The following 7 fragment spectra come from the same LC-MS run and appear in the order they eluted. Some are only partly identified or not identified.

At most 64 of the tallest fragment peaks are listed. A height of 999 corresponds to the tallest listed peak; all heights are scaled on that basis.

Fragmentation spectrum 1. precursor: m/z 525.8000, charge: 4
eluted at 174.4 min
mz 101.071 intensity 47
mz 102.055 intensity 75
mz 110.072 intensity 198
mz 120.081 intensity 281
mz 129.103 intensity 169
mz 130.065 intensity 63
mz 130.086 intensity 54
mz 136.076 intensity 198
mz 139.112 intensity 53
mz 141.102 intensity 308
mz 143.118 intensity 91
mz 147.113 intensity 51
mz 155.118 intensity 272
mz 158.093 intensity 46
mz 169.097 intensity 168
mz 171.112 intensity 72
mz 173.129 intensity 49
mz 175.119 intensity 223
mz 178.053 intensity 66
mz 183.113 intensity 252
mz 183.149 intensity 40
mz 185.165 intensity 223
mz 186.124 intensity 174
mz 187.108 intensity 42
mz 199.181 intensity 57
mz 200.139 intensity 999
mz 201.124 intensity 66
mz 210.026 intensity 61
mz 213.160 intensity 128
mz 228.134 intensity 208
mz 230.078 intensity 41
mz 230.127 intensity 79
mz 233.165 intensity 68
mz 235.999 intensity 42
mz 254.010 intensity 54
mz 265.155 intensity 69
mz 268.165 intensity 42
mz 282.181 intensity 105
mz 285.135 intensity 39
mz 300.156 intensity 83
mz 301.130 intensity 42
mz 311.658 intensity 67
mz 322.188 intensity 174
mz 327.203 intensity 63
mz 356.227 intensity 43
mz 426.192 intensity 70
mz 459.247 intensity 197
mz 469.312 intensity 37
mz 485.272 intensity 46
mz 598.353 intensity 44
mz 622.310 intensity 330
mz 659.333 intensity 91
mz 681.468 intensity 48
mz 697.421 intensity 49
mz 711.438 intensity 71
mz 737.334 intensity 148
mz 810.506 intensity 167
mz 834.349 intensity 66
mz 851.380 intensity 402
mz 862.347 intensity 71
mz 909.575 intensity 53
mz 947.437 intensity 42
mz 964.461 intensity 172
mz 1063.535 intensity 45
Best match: [Carbamyl]-KIVLLKGLEVINDYHFR
Match probability: 90%
Molecular formula: C98H158N26O25
Species: Homo sapiens
Interpreted peaks: 851.38 is y6; 622.31 is y4; 120.08 is imm F; 175.12 is y1; 110.07 is imm H; 136.08 is imm Y; 459.25 is y3; 322.19 is y2; 964.46 is y7; 737.33 is y5; 300.16 is int GLE; 230.13 is y3++; 102.06 is imm E; 426.19 is y6++; 311.66 is y4++; 834.35 is y6-NH3; 327.20 is int VIN; 158.09 is y1-NH3; 1063.54 is y8; 268.17 is b2-NH3; 947.44 is y7-NH3

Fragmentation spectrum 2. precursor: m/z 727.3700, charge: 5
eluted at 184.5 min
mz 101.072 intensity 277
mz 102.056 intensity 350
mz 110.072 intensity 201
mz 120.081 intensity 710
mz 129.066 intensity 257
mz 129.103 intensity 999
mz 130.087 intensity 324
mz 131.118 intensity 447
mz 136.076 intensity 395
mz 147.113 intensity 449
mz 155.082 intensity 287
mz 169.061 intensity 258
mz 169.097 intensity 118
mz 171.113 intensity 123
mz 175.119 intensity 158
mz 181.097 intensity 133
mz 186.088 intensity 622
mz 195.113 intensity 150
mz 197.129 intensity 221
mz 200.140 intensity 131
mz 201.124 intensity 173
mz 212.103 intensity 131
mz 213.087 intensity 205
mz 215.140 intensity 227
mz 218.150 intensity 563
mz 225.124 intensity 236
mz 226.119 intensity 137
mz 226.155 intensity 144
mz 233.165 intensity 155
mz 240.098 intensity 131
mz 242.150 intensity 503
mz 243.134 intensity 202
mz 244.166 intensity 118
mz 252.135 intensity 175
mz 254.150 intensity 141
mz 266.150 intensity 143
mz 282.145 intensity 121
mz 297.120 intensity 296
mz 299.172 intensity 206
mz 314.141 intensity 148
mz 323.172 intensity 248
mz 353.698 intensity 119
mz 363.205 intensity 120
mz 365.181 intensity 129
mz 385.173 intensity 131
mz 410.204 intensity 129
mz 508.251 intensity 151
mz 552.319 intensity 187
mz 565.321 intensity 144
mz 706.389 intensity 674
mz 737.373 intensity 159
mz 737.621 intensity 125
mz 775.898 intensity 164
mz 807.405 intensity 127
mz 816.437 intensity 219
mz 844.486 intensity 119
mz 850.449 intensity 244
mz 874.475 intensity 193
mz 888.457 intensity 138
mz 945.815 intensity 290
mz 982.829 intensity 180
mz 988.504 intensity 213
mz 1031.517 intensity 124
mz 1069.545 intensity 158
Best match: LQGQLEQGDDTAAERLEKVYEELRATGAAAAEAK isolated at M+1
Match probability: 90%
Molecular formula: C153H251N45O57
Species: Homo sapiens
Interpreted peaks: 129.10 is y1-H2O; 218.15 is y2; 242.15 is b2; 147.11 is y1; 136.08 is imm Y; 102.06 is imm E; 130.09 is y1-NH3; 945.82 is y27+++; 101.07 is imm Q; 225.12 is b2-NH3; 816.44 is y23+++; 988.50 is y28+++; 299.17 is b3; 201.12 is y2-NH3; 775.90 is y15++; 565.32 is y12++; 888.46 is y25+++; 200.14 is y2-H2O; 410.20 is b4-NH3; 1031.52 is y29+++; 282.15 is b3-NH3

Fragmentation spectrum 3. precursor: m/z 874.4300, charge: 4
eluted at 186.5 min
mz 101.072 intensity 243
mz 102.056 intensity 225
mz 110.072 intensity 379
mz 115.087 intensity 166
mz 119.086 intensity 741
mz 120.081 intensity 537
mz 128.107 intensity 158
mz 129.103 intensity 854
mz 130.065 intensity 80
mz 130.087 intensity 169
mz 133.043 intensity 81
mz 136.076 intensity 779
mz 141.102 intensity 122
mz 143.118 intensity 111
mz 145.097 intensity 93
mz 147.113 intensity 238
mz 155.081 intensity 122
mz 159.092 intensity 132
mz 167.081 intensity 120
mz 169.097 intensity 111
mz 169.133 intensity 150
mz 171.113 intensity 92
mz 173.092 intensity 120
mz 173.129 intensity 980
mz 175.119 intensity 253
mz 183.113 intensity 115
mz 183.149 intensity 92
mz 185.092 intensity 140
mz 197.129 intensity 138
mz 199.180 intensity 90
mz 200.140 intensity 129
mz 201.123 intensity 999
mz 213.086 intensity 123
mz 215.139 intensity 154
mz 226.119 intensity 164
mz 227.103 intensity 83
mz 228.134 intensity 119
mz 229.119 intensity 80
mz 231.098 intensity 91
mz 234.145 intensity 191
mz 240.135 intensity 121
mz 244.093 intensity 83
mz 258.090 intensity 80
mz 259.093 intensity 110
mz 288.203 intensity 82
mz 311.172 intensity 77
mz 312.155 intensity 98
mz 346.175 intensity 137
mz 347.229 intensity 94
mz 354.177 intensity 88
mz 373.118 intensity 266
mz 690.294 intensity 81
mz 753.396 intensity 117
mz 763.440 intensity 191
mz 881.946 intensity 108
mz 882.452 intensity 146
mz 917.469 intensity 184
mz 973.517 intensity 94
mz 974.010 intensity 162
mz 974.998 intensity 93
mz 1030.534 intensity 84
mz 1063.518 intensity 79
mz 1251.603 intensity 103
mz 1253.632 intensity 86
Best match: TVVPC[Carbamidomethyl]DFGLSTEEILAADDKELNRWC[Carbamidomethyl]SLKK
Match probability: 60%
Interpreted peaks: 201.12 is b2; 173.13 is a2; 129.10 is y1-H2O; 120.08 is imm F; 373.12 is int PC[Carbamidomethyl]D; 147.11 is y1; 102.06 is imm E; 917.47 is y15++; 130.09 is y1-NH3; 974.01 is y16++; 882.45 is y14++ 13C; 159.09 is imm W; 183.11 is b2-H2O; 881.95 is y14++; 1253.63 is y21++; 133.04 is imm C(cam); 690.29 is int PC[Carbamidomethyl]DFGL

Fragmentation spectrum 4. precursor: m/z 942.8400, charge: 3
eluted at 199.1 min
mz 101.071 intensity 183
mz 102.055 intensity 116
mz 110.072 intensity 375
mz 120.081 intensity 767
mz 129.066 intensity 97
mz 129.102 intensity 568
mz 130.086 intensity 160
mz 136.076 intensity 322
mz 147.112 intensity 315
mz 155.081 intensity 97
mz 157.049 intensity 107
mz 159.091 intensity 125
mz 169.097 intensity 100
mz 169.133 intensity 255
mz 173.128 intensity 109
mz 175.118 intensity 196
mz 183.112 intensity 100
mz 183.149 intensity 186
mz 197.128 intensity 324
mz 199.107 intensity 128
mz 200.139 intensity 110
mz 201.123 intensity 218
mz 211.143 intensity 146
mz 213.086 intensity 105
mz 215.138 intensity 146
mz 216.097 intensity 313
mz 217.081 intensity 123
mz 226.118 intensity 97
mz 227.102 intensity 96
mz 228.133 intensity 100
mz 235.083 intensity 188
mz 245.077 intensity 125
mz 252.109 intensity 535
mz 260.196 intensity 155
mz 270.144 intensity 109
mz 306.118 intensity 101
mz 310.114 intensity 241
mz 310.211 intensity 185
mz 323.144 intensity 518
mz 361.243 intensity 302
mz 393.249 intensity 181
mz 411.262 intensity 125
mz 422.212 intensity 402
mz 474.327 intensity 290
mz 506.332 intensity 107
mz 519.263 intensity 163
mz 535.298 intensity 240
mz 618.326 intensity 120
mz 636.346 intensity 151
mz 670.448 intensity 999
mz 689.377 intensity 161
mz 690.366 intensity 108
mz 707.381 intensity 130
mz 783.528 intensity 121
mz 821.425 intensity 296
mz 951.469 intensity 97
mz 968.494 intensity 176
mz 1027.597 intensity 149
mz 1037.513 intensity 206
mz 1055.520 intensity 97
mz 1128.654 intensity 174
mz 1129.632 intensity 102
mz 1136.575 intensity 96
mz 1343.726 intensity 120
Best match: NHAVLTANFSVTNLSQTDEIPVLTLK isolated at M+1
Match probability: 85%
Molecular formula: C125H205N33O41
Species: Homo sapiens
Interpreted peaks: 670.45 is y6; 120.08 is imm F; 129.10 is y1-H2O; 252.11 is b2; 323.14 is b3; 422.21 is b4; 110.07 is imm H; 197.13 is int PV; 147.11 is y1; 216.10 is int TN; 361.24 is y3; 821.43 is b8; 474.33 is y4; 169.13 is int PV-CO; 535.30 is b5; 201.12 is int VT; 1037.51 is b10-H2O; 235.08 is b2-NH3; 183.15 is int IP-CO; 310.21 is int IPV; 101.07 is imm Q; 968.49 is b9; 1128.65 is y10; 519.26 is b10-H2O++; 689.38 is b7-H2O; 130.09 is y1-NH3; 260.20 is y2; 636.35 is b6; 1027.60 is y9; 215.14 is int LT; 211.14 is int IP; 707.38 is b7; 411.26 is int PVLT; 245.08 is int DE; 217.08 is int TD; 783.53 is y7; 1343.73 is y12; 618.33 is b6-H2O; 102.06 is imm E; 200.14 is int NL-CO; 173.13 is int VT-CO; 306.12 is b3-NH3; 183.11 is int VT-H2O; 228.13 is int NL; 951.47 is b9-NH3; 1055.52 is b10; 1136.58 is b11-H2O

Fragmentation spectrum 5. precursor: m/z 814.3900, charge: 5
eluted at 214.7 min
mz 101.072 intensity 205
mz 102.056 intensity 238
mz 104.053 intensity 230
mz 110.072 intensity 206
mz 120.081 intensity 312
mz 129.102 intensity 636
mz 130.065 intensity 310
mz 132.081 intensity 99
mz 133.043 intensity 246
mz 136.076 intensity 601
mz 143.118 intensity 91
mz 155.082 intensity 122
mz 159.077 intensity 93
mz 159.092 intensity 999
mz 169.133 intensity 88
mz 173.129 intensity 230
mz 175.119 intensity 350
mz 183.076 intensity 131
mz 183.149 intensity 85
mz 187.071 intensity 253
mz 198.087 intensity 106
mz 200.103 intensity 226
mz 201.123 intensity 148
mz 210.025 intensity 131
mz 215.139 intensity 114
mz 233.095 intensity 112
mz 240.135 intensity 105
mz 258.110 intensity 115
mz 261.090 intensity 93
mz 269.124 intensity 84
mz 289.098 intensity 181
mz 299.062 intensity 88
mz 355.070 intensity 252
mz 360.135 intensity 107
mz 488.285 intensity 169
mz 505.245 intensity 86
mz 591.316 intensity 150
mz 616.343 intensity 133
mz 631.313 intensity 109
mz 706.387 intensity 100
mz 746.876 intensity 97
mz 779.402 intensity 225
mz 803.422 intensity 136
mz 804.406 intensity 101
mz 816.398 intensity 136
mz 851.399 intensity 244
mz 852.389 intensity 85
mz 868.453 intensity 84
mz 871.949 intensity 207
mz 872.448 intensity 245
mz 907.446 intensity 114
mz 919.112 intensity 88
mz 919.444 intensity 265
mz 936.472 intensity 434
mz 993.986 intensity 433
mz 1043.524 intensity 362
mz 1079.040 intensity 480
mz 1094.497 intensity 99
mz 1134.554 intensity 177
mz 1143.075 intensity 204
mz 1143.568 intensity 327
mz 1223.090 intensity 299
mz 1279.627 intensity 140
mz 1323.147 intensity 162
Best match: MEKLEGYWGEAQSLC[Carbamidomethyl]QAVDEHLRETQAQYQALER isolated at M+1
Match probability: 90%
Molecular formula: C174H268N50O59S2
Species: Homo sapiens
Interpreted peaks: 159.09 is imm W; 136.08 is imm Y; 1079.04 is y18++; 936.47 is y15++; 993.99 is y16++; 1043.52 is y17++; 175.12 is y1; 1143.57 is y19++ 13C; 1223.09 is y20++; 187.07 is int EG; 133.04 is imm C(cam); 872.45 is y14++ 13C; 851.40 is b7; 102.06 is imm E; 173.13 is int SL-CO; 104.05 is imm M; 200.10 is int AQ; 779.40 is y6; 871.95 is y14++; 110.07 is imm H; 101.07 is imm Q; 1143.08 is y19++; 289.10 is int C[Carbamidomethyl]Q; 1134.55 is y19-NH3++; 488.29 is y4; 1323.15 is y22++; 201.12 is int SL; 1279.63 is y21++; 803.42 is y13++; 616.34 is y5; 258.11 is int GEA; 233.10 is a2; 631.31 is b5; 360.14 is int C[Carbamidomethyl]QA; 1094.50 is b9; 746.88 is y12++; 159.08 is int EG-CO; 261.09 is b2

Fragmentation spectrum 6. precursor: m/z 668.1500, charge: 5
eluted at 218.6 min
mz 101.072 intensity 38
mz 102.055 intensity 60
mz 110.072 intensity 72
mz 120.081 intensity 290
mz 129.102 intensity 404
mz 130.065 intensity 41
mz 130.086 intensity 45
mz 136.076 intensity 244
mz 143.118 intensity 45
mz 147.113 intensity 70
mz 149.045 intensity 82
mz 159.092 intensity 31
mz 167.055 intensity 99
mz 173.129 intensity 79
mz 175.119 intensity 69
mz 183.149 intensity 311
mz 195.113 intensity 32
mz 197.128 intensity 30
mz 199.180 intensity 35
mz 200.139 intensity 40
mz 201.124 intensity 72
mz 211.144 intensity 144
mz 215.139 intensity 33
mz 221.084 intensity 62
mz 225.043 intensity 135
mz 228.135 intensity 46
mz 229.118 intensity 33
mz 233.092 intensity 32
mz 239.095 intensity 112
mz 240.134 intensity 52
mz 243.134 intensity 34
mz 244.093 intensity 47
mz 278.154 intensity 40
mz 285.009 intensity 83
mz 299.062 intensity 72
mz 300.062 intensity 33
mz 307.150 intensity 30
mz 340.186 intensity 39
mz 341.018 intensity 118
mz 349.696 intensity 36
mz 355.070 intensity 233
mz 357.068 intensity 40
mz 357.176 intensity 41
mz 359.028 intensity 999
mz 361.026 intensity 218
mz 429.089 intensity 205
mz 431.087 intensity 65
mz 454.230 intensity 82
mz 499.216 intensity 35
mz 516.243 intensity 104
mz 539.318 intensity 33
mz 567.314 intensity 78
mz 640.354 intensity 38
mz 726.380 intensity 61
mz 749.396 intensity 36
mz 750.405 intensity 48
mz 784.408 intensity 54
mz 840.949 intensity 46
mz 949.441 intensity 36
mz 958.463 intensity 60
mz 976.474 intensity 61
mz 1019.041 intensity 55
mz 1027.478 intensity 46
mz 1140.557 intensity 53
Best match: SKGDQPLYSIPIEN[Deamidated]ILAVEKLEEESFKMK
Match probability: 70%
Alternative assignments: SKGDQPLYSIPIENILAVEKLEEESFKMK isolated at M+1, 15%
The 1 Da shift has two readings: isotope or deamidation.
Species: Homo sapiens
Interpreted peaks (best match): 129.10 is y1-H2O; 120.08 is imm F; 136.08 is imm Y; 516.24 is b5; 454.23 is int DQPL; 147.11 is y1; 976.47 is b9; 726.38 is b7; 102.06 is imm E; 958.46 is b9-H2O; 784.41 is y13++; 1140.56 is y9; 840.95 is y14++; 1027.48 is y8; 130.09 is y1-NH3; 278.15 is y2; 340.19 is int PIE; 101.07 is imm Q; 640.35 is y5; 499.22 is b5-NH3; 195.11 is y3-NH3++; 307.15 is b6++

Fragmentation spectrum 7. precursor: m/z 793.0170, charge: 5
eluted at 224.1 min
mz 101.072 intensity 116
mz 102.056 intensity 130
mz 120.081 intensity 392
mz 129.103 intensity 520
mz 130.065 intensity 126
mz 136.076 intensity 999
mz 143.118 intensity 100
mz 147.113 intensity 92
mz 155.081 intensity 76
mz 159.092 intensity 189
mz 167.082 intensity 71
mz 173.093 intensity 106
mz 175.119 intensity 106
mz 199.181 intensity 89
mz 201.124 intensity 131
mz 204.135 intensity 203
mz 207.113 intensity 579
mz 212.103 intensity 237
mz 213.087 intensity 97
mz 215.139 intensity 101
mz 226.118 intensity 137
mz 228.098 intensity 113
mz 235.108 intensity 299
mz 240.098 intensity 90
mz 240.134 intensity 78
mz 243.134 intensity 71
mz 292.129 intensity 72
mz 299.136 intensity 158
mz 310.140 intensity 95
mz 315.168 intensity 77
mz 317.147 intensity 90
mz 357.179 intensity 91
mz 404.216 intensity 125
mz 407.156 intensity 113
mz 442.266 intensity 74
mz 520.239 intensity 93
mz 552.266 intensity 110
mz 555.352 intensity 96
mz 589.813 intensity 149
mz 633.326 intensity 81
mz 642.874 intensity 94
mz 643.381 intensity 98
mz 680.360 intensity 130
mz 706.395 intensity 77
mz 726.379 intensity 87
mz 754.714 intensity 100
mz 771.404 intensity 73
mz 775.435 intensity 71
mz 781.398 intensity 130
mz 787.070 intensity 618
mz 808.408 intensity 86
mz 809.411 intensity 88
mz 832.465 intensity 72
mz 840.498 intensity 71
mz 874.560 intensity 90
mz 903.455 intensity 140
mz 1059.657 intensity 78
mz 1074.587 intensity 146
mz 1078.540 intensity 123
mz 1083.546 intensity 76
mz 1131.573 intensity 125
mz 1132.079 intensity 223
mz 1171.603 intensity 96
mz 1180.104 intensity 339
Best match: YAGDIIKALELSGTAVPPDLEKLWSDFKDQQKAEGK
Match probability: 90%
Molecular formula: C179H282N44O57
Species: Homo sapiens
Interpreted peaks: 136.08 is imm Y; 787.07 is y20+++; 207.11 is a2; 129.10 is y1-H2O; 120.08 is imm F; 1180.10 is y20++; 235.11 is b2; 1132.08 is y19++ 13C; 204.14 is y2; 159.09 is imm W; 589.81 is y10++; 1074.59 is b10; 903.46 is y8; 201.12 is int LS; 680.36 is int PPDLEK; 102.06 is imm E; 1131.57 is y19++; 404.22 is y4; 101.07 is imm Q; 407.16 is b4; 552.27 is int PPDLE; 173.09 is int TA; 215.14 is int LE-CO; 754.71 is y19+++; 213.09 is int PD; 310.14 is int PPD; 520.24 is b5; 147.11 is y1; 357.18 is int AGDI; 317.15 is int SGTA; 633.33 is b6; 315.17 is y3-H2O; 155.08 is int TA-H2O; 442.27 is int KALE; 771.40 is y7-NH3; 292.13 is b3; 832.47 is b8; 243.13 is int LE

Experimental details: In terms of species, the sample is from Homo sapiens. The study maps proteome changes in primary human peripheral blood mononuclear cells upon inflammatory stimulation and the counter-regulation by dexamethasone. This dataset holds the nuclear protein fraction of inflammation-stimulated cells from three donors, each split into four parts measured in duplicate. The sample: material: peripheral blood mononuclear cells; treatment: inflammatory stimulation; extract: nuclear proteins; method: Q Exactive LC-MS/MS. Digest: trypsin. Fragmentation type: HCD.